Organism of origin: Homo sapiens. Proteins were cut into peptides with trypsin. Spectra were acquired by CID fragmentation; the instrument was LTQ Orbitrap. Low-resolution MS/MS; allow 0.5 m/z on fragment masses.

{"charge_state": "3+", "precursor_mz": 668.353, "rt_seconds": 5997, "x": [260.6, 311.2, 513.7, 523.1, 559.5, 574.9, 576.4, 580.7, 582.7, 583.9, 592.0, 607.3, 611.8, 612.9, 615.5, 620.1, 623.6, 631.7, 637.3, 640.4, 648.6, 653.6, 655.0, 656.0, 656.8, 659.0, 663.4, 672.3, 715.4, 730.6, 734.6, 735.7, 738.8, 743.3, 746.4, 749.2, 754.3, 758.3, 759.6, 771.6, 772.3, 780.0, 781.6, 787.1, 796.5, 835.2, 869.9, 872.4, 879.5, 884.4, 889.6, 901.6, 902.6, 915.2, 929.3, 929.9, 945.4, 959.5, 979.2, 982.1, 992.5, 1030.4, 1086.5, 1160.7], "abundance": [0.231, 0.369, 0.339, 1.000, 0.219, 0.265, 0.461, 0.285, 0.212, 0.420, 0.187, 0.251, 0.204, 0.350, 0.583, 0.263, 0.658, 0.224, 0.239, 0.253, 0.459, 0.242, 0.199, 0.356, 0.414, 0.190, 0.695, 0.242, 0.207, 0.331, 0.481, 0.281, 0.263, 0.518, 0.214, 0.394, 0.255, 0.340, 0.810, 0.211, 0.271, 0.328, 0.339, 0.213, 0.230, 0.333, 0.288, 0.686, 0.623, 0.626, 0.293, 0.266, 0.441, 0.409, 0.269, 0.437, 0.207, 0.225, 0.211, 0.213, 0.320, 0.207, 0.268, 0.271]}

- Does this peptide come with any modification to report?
  Nope.

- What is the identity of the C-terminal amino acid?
  Lysine, written K.

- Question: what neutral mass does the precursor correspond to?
  2002.037 Da, which is the difference m/z − 1.00728 multiplied by 3.

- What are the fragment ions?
  y6+ = 746.4, y8+ = 902.6, y9+ = 959.5, y10+ = 1030.4, y15++ = 772.3, y17++ = 879.5, y18++ = 945.4, b6+ = 672.3, b7+ = 771.6, b10++ = 523.1, b15++ = 758.3, b18++ = 929.3, b8+ or b17++ = 872.4

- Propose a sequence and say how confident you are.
  NMVDVLVTTAGGVEEDLIK (very strong, 99%)

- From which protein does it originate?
  Deoxyhypusine synthase (DHPS, P49366), residues 123 to 141.

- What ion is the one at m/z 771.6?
  The ion observed at m/z 771.6 is b7+. It represents the first 7 residues (NMVDVLV), charge 1+.